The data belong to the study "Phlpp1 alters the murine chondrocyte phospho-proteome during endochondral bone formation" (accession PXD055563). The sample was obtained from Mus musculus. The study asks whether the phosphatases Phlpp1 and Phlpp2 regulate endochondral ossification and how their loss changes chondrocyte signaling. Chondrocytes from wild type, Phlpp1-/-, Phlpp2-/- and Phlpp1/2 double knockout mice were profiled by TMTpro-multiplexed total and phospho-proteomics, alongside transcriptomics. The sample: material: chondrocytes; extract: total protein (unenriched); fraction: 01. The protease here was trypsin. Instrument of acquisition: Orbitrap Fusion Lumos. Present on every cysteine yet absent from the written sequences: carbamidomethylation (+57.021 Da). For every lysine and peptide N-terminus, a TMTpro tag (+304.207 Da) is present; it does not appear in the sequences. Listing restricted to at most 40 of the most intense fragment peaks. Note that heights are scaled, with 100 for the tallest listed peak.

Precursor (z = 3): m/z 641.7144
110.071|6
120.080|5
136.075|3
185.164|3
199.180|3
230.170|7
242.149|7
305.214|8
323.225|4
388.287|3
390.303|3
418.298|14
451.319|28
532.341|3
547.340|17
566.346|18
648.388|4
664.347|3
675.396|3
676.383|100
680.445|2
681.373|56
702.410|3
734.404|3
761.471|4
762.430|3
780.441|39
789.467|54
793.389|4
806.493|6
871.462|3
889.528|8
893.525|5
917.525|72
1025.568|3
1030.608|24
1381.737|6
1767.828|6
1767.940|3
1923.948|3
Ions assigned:
- 676.383: b3
- 917.525: b5
- 681.373: y3
- 789.467: b4
- 780.441: y4
- 451.319: y1
- 1030.608: b6
- 566.346: y2
- 547.340: b2
- 418.298: b1
- 305.214: cleaved tag
- 889.528: a5
- 242.149: internal LQ
- 893.525: y5
- 761.471: a4
- 648.388: a3
- 390.303: a1
- 664.347: y3-NH3
- 762.430: y4-H2O
Call: IEELQLIVN[Deamidated]DK
Est. probability: 99%
Other possibilities: nothing close
Elemental formula: C74[13C]14H149N15[15N]4O27
Mass error: -0.4 ppm
Intensity explained: 85%
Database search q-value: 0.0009
Source protein: 26S proteasome regulatory subunit 8 (Psmc5, P62196)
Position in protein: 28-38
Observed mass: 1922.121 Da
Order taken from the database: none